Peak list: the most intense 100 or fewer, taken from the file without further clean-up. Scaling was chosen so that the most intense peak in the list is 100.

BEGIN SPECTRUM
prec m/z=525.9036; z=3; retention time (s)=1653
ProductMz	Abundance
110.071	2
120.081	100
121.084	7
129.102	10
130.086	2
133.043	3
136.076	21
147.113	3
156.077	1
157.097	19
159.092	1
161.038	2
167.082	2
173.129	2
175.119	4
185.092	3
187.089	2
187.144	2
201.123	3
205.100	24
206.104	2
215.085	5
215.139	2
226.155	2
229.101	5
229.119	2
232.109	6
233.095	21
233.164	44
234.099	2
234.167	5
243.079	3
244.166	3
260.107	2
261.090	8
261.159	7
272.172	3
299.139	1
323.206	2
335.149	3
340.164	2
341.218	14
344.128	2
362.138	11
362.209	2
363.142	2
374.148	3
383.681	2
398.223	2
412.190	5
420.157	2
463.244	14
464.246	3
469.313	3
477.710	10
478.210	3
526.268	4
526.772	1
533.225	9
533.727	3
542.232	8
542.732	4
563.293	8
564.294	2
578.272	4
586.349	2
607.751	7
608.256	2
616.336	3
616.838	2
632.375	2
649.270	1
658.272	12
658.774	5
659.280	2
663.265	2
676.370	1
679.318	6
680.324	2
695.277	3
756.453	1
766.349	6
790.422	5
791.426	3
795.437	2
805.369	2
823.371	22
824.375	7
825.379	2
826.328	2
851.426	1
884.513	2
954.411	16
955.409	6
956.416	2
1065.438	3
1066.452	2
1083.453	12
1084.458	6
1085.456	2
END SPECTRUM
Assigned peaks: 147.113 y1, 463.244 y3, 578.272 y4, 679.318 y5, 340.164 y5²⁺, 766.349 y6, 383.681 y6²⁺, 823.371 y7, 412.190 y7²⁺, 954.411 y8, 477.710 y8²⁺, 1083.453 y9, 542.232 y9²⁺, 607.751 y10²⁺, 658.272 y11²⁺, 261.159 b2, 362.209 b3, 129.102 y1-H2O, 130.086 y1-NH3, 1065.438 y9-H2O, 533.225 y9-H2O²⁺, 649.270 y11-H2O²⁺, 233.164 a2, 187.144 internal-LT-CO, 205.100 internal-TM-CO, 215.085 internal-TM-H2O, 215.139 internal-LT, 233.095 internal-TM, 243.079 internal-ME-H2O, 261.090 internal-ME, 344.128 internal-TME-H2O, 362.138 internal-TME, 120.081 imm F, 133.043 imm C(cam), 121.084 imm F isotope, 206.104 internal-TM-CO isotope, 234.099 internal-TM isotope, 234.167 a2 isotope, 363.142 internal-TME isotope, 464.246 y3 isotope, 478.210 y8²⁺ isotope, 533.727 y9-H2O²⁺ isotope, 542.732 y9²⁺ isotope, 608.256 y10²⁺ isotope, 658.774 y11²⁺ isotope, 659.280 y11²⁺ 2nd isotope, 680.324 y5 isotope, 824.375 y7 isotope, 825.379 y7 2nd isotope, 955.409 y8 isotope, 956.416 y8 2nd isotope, 1084.458 y9 isotope, 1085.456 y9 2nd isotope
Best hit: FLTMEMGSTDC(+57.02)RK (0.99)
Elemental formula: C64H106N18O22S3; Theoretical neutral mass: 1574.6891 Da; Protein's organism: Homo sapiens; Residues whose order the peaks leave open: F1-L2, C11-R12

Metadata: The sample was taken from Homo sapiens. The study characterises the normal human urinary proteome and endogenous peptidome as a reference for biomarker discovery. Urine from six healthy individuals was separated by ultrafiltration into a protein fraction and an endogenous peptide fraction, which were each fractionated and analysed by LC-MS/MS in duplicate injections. Sample details: material: urine; clinical group: healthy; extract: protein fraction (ultrafiltration retentate, digested); fraction: fraction 6; method: LC-MS/MS, Q Exactive. Fragmentation type: HCD.